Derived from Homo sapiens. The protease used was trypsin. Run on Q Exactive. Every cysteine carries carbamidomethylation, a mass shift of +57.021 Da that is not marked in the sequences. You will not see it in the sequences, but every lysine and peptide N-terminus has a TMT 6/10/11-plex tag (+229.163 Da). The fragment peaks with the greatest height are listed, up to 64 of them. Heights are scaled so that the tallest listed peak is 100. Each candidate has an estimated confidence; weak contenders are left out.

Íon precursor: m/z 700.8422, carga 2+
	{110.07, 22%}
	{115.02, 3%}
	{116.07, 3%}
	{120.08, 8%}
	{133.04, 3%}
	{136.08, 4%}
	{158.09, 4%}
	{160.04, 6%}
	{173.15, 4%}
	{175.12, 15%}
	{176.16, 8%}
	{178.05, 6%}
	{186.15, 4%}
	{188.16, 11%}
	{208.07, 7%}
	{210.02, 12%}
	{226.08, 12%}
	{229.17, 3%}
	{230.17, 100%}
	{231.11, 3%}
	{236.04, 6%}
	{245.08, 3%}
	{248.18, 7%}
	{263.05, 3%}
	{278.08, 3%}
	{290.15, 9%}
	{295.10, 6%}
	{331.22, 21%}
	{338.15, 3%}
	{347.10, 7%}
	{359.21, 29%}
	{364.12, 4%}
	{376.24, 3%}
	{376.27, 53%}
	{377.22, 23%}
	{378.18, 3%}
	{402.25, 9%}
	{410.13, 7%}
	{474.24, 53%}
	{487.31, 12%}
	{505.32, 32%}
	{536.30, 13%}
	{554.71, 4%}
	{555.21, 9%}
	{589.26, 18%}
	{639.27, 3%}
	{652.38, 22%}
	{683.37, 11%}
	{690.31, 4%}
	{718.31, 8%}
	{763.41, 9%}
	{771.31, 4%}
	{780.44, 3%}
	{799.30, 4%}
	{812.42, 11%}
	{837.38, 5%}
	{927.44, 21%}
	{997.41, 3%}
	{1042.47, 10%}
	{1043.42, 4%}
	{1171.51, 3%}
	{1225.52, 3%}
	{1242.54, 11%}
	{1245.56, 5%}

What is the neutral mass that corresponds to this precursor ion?
It comes to 1399.670 Da, via (m/z − 1.00728) × 2.

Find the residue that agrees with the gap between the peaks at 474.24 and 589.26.
Peak-to-peak difference 115.02; matches aspartate (D), residue mass 115.03.

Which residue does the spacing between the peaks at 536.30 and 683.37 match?
Observed difference: 147.07. Matching residue: phenylalanine (F). Residue mass: 147.07.

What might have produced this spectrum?
EN(+0.98)DEFCK
P(correct): 99%
Lower-ranked matches: nothing close

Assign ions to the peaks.
120.08 (F immonium), 133.04 (C(cam) immonium), 230.17 (cleaved tag), 331.22 (a1+), 359.21 (b1+), 376.27 (y1+), 474.24 (b2+), 536.30 (y2+), 589.26 (b3+), 683.37 (y3+), 690.31 (a4+), 718.31 (b4+), 812.42 (y4+), 927.44 (y5+), 1042.47 (y6+)

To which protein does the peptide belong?
Sorbitol dehydrogenase (SORD, Q00796), residues 101 to 107.

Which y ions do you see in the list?
y1, y2, y3, y4, y5 and y6.